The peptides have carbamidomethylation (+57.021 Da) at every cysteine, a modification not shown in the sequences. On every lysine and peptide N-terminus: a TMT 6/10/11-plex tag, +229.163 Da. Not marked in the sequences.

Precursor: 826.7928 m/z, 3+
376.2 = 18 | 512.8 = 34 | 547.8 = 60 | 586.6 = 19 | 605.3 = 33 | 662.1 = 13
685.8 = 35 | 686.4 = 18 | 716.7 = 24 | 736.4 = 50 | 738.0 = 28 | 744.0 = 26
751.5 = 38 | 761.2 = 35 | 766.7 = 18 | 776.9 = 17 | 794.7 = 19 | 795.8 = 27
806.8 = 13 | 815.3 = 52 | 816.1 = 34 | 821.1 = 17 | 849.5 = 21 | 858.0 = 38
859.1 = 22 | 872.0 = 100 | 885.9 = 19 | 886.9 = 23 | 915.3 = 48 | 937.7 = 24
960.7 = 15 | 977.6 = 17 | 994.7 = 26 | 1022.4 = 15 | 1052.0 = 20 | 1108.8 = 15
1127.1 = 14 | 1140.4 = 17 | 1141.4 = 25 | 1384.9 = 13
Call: PKPTPDYLMQLMNDK
Reliability: firm, 99%
Modified residues: only the fixed ones | Formula: C103[13C]12H187N22[15N]3O30S2 | Mass error: -2.6 ppm | Backbone bonds with an ion: 8 of 14 | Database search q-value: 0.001 | Stretches of unproven order: P1-D6, Y7-L8
Labelled peaks:
mz,ion
376.2,y1
547.8,b6^2
605.3,y3
685.8,b8^2
736.4,y4
751.5,b9^2
815.3,b10^2
821.1,p-18^3
849.5,y5
872.0,b11^2
937.7,b12^2
977.6,y6
994.7,b13^2
1052.0,b14^2
1108.8,y7
1384.9,y9

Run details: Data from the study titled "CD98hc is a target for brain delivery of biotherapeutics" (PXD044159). Species: Homo sapiens. The enzyme used for digestion was trypsin. Fragmentation was carried out by CID, with Orbitrap Fusion as the instrument. Fragment tolerance: 0.5 m/z.